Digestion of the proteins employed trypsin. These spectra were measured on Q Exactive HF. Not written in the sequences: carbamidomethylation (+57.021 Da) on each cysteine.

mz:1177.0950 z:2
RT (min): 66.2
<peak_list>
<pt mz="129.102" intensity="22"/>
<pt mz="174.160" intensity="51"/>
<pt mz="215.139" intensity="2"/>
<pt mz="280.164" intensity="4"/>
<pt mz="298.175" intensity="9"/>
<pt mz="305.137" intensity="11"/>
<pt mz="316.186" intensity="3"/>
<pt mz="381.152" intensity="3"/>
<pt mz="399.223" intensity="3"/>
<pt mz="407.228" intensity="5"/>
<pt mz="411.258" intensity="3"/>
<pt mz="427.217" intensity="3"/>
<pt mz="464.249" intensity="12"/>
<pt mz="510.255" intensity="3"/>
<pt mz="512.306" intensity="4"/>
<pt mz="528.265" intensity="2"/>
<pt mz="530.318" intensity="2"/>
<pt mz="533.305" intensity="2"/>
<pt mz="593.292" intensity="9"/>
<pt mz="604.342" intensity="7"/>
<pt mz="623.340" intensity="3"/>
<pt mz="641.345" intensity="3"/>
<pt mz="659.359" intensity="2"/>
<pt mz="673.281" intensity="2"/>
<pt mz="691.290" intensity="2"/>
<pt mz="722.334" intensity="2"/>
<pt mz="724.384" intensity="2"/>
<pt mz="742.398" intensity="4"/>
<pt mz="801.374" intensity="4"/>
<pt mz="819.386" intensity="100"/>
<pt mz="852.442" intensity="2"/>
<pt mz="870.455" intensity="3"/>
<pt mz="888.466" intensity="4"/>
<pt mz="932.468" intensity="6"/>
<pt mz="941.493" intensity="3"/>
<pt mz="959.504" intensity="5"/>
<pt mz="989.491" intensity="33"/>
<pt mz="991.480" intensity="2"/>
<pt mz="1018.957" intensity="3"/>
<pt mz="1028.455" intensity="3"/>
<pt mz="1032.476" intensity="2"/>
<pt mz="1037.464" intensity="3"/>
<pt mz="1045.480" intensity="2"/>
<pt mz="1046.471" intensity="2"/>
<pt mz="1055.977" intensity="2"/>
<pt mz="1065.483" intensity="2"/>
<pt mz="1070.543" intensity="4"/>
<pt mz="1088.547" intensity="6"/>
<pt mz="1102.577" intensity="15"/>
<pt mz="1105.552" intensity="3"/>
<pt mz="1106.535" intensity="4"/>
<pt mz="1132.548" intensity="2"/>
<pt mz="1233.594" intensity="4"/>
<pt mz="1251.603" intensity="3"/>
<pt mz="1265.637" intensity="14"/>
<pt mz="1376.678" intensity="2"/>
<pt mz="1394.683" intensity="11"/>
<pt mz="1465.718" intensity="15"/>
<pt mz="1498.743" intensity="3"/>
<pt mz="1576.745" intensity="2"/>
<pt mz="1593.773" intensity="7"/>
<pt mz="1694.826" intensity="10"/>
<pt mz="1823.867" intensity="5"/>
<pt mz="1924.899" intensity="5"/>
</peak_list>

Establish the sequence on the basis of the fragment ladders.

With m/z 1177.0950 and charge 2+, the precursor has a neutral mass of 2352.175 Da.

The y series goes from the C-terminus, and its starting value is water plus a proton (19.018):
y? 407.228: +388.210 = an unresolved gap
y? 464.249: +57.021 = G
y? 593.292: +129.043 = E
y? 722.334: +129.042 = E
y? 819.386: +97.052 = P
y? 932.468: +113.082 = L/I
y? 989.491: +57.023 = G
y? 1102.577: +113.086 = L/I
y? 1265.637: +163.060 = Y
y? 1394.683: +129.046 = E
y? 1465.718: +71.035 = A
y? 1593.773: +128.055 = Q
y? 1694.826: +101.053 = T
y? 1823.867: +129.041 = E
y? 1924.899: +101.032 = T
How far from the last y ion to MH+? 428.28 = an unresolved gap

b series, reading in from the N-terminus, initial value a proton (1.007):
b2 215.139: +214.132 = a gap (could be L/I + T, in either order)
b3 316.186: +101.047 = T
b5 530.318: +214.132 = a gap (could be L/I + T, in either order)
b6 659.359: +129.041 = E
b8 888.466: +229.107 = a gap (could be Q + T, in either order)
b9 959.504: +71.038 = A
b10 1088.547: +129.043 = E
b11 1251.603: +163.056 = Y

The complement of y 1924.899 lies 113.11 from b 316.186: L/I

The steps fix [214.132]TLTETQAEYLGLPEEG[388.210], where a mass stands for residues that they leave open. I and L are not distinguished.

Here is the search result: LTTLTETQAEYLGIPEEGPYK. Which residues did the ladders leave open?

Gap 214.132 -> LT (214.132)
Gap 388.210 -> PYK (388.211)
The whole peptide comes to 2352.174 Da, against 2352.175 measured.

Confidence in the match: confident
Assigned peaks:
mz,ion
129.102,y1-H2O
215.139,b2
298.175,b3-H2O
316.186,b3
407.228,y3
411.258,b4-H2O
464.249,y4
512.306,b5-H2O
530.318,b5
593.292,y5
641.345,b6-H2O
659.359,b6
673.281,internal PEEGPY
722.334,y6
742.398,b7-H2O
801.374,y7-H2O
819.386,y7
870.455,b8-H2O
888.466,b8
932.468,y8
941.493,b9-H2O
959.504,b9
989.491,y9
1070.543,b10-H2O
1088.547,b10
1102.577,y10
1233.594,b11-H2O
1251.603,b11
1265.637,y11
1376.678,y12-H2O
1394.683,y12
1465.718,y13
1576.745,y14-NH3
1593.773,y14
1694.826,y15
1823.867,y16
1924.899,y17